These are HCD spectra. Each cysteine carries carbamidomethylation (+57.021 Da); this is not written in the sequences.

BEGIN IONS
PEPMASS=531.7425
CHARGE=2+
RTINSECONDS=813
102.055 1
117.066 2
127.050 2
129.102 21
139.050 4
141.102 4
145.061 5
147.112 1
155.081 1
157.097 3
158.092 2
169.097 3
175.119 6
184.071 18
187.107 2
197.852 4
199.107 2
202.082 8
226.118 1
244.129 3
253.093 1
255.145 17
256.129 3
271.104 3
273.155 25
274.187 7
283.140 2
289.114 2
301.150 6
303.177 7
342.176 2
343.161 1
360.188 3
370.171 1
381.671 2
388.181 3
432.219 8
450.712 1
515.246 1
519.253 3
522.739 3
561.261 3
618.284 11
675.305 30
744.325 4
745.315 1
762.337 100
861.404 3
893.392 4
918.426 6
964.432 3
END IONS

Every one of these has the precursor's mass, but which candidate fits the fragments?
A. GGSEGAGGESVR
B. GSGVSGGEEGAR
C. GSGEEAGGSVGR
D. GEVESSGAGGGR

B, peptide GSGVSGGEEGAR. How many b and y ions match? 4 for A, 14 for B, 5 for C and 1 for D.

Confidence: very high
Interpreted peaks: imm. E (102.06), a2 (117.07), b2-H2O (127.05), int(GV-CO) (129.10), b2 (145.06), int(GV) (157.10), y1-NH3 (158.09), int(VS-H2O) (169.10), y1 (175.12), b3-H2O (184.07), int(VS) (187.11), b3 (202.08), int(SGV-H2O) (226.12), int(SGV) (244.13), a4 (273.16), b4-H2O (283.14), b4 (301.15), y3 (303.18), a5 (360.19), b5-H2O (370.17), y8++ (381.67), b5 (388.18), y4 (432.22), y10-H2O++ (450.71), prec-H2O++ (522.74), y5 (561.26), y6 (618.28), y7 (675.31), y8-H2O (744.33), y8-NH3 (745.32), y8 (762.34), y9 (861.40), y10 (918.43)